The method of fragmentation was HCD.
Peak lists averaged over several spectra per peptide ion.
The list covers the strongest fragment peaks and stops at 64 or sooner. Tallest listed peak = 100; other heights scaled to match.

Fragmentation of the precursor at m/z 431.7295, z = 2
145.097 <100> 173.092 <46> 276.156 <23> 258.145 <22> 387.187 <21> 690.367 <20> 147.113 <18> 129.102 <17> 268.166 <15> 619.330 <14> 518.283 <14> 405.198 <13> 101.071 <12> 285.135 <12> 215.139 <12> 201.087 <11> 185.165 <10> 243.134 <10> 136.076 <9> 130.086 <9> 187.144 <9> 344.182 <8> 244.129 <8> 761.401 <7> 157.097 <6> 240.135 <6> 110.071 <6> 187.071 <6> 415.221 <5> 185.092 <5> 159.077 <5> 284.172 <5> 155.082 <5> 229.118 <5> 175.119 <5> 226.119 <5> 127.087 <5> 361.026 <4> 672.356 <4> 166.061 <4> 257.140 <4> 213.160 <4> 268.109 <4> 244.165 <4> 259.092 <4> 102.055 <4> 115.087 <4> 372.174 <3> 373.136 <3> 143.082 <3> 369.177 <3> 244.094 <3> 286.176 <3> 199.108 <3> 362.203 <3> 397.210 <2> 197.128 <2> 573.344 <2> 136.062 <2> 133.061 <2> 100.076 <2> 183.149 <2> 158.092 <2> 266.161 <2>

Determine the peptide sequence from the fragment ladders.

The precursor appears at m/z 431.7295 with charge 2+; its neutral mass is 861.444 Da.

y fragments, read from the C-terminus, starting with one water and one proton (19.018):
y1 147.113: +128.095 = K
y2 276.156: +129.043 = E
y3 405.198: +129.042 = E
y4 518.283: +113.085 = L/I
y5 619.330: +101.047 = T
y6 690.367: +71.037 = A
y7 761.401: +71.034 = A
From the final y ion to the full peptide (MH+): 101.05 = T

b series, N-terminal end first, starting from the mass of a proton (1.007):
b2 173.092: +172.085 = a gap that fits A + T (order open)
b3 244.129: +71.037 = A

Matched peptide: TAATLEEK. Calculated mass: 861.444 Da. The steps do not tell L from I, so the letters chosen there are not shown by the ladders.

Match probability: 0.99
Ion assignments: 102.055 (immonium E) | 115.087 (int. AA-CO) | 129.102 (y1-H2O) | 130.086 (y1-NH3) | 143.082 (int. AA) | 145.097 (a2) | 147.113 (y1) | 155.082 (b2-H2O) | 173.092 (b2) | 187.144 (int. TL-CO) | 197.128 (int. TL-H2O) | 215.139 (int. TL) | 226.119 (b3-H2O) | 243.134 (int. LE) | 244.129 (b3) | 258.145 (y2-H2O) | 259.092 (int. EE) | 268.166 (int. ATL-H2O) | 276.156 (y2) | 286.176 (int. ATL) | 344.182 (int. TLE) | 372.174 (int. LEE) | 387.187 (y3-H2O) | 405.198 (y3) | 415.221 (int. ATLE) | 518.283 (y4) | 619.330 (y5) | 672.356 (y6-H2O) | 690.367 (y6) | 761.401 (y7)